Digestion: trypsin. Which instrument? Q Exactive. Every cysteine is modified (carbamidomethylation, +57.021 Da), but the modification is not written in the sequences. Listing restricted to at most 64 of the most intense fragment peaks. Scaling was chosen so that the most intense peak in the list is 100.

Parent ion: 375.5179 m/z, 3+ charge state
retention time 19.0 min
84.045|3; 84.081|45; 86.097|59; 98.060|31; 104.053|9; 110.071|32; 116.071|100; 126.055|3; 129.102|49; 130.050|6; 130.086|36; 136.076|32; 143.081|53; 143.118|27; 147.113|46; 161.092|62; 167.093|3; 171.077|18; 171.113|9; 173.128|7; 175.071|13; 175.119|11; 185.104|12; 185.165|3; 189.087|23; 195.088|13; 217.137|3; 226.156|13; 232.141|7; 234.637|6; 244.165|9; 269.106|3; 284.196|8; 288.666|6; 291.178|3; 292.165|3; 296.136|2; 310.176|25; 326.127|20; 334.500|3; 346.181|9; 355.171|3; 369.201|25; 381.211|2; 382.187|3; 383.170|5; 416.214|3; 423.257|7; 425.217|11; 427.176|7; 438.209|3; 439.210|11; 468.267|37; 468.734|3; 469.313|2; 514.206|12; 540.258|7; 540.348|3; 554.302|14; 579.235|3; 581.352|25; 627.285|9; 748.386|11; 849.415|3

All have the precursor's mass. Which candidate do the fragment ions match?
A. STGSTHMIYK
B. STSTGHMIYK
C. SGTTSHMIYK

The answer is STSTGHMIYK, option B. Per candidate, the matched b and y ions number 7 for A, 10 for B and 5 for C.

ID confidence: 99%
Assigned peaks:
84.08  immonium K-NH3
86.10  immonium L/I
104.05  immonium M
110.07  immonium H
129.10  y1-H2O
130.09  y1-NH3
136.08  immonium Y
147.11  y1
161.09  a2
171.08  b2-H2O
189.09  b2
292.17  y2-H2O
296.14  int TGH
310.18  y2
326.13  int GHM
346.18  y5++
416.21  y7-H2O++
423.26  y3
425.22  y7++
427.18  int TGHM
439.21  int GHMI
468.73  y8++
554.30  y4
748.39  y6
849.42  y7